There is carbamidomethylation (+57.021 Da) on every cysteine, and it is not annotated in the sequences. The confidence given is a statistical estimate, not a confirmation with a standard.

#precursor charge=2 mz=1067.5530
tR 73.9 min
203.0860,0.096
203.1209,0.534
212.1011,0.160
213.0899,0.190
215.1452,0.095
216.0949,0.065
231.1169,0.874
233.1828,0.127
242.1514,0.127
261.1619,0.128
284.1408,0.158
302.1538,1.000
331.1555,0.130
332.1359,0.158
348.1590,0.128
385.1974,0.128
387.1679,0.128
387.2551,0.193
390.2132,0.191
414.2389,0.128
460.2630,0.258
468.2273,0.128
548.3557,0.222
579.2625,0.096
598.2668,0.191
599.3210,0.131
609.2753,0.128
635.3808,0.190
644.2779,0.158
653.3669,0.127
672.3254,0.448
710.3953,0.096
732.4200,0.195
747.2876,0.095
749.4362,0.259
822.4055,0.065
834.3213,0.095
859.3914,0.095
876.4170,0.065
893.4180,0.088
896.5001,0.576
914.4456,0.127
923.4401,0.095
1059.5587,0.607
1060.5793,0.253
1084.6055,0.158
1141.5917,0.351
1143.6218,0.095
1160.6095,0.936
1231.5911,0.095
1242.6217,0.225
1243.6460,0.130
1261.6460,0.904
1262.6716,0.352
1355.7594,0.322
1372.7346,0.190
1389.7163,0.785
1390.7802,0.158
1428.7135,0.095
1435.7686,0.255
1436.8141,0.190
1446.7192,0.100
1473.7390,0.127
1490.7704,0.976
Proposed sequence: VMALQTTQTTYFNSFLLR
Estimated probability: 99%
Chemical formula: C97H152N24O28S; Monoisotopic mass: 2133.0929 Da; Precursor mass error: -0.7 ppm; Explained intensity: 54%; Cleavages seen: 11 of 17; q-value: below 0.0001; Protein's organism: Oncorhynchus mykiss; Precursor neutral mass: 2133.091 Da; Order not fixed by the main ion series: V1-M2, L4-T6, F15-R18
Identified fragments: 203.09 int MA, 203.12 a2+, 231.12 b2+, 242.15 int LQ, 261.16 int FL, 284.14 b3-H2O+, 302.15 b3+, 548.36 y4+, 635.38 y5+, 749.44 y6+, 896.50 y7+, 1059.56 y8+, 1160.61 y9+, 1243.65 y10-H2O+, 1261.65 y10+, 1389.72 y11+, 1473.74 y12-NH3+, 1490.77 y12+

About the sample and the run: Sampled organism(s): Oncorhynchus mykiss. Conditions of this sample: material: posterior intestinal mucosa; treatment: Yersinia ruckeri biotype 1 (CSF007-82) bath exposure; time: 3 days post exposure; extract: FASP tryptic digest. Proteolysis: trypsin. Data acquired on TripleTOF 5600.